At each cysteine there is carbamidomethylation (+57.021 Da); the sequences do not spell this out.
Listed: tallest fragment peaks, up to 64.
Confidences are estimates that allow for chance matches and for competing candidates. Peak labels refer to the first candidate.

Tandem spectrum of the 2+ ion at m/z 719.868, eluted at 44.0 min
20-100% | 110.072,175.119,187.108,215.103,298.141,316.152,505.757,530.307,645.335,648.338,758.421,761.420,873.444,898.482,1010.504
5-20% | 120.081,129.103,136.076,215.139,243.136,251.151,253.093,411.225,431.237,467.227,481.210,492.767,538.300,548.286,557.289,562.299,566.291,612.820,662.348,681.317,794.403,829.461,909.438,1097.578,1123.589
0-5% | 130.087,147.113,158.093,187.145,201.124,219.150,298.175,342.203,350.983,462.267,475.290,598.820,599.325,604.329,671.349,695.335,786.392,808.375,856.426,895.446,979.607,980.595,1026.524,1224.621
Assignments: 110.072 immonium H | 158.093 y1-NH3 | 175.119 y1 | 187.108 a2 | 187.145 internal TL-CO | 201.124 internal VT | 215.103 b2 | 215.139 internal TL | 251.151 internal LH | 253.093 internal HD | 298.141 b3-H2O | 316.152 b3 | 411.225 b4-H2O | 431.237 y4 | 467.227 internal TLHD | 505.757 y9++ | 530.307 y5 | 538.300 a5 | 548.286 b5-H2O | 562.299 y10++ | 566.291 b5 | 612.820 y11++ | 645.335 y6 | 662.348 y12++ | 681.317 b6 | 758.421 y7 | 794.403 b7 | 856.426 y8-NH3 | 873.444 y8 | 909.438 b8 | 1010.504 y9 | 1123.589 y10
Best hit: DVTLHDLDVANAR [99%]
Chemical formula: C60H99N19O22; Calculated monoisotopic mass: 1437.7212 Da; Protein match: RuvB-like 1 (RUVBL1, Q9Y265); Protein's organism: Homo sapiens; Measured neutral mass: 1437.721 Da

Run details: The sample comes from Homo sapiens. Fragment ions were generated by HCD.